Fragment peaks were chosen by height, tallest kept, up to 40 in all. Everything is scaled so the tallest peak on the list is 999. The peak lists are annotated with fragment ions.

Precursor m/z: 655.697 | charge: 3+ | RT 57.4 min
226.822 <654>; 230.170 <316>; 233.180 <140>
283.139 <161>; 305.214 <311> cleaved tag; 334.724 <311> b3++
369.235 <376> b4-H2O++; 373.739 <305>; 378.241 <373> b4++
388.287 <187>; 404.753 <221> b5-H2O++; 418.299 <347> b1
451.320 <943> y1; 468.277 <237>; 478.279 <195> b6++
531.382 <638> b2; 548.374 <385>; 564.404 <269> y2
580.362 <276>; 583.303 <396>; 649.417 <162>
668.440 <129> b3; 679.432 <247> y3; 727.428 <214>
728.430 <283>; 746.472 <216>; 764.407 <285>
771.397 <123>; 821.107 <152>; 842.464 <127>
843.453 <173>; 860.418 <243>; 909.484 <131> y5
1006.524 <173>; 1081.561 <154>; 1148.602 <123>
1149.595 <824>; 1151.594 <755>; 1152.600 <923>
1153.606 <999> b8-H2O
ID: [TMTpro]-ILHSAETDDDLK[TMTpro]
Probability: 99%
Close rivals: none close
Elemental formula: C73[13C]14H143N17[15N]4O29 | Bond coverage: 9 of 11 | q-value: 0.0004 | Measured neutral mass: 1964.069 Da

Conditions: Cleaved with trypsin. Mass spectrometer: Orbitrap Fusion Lumos.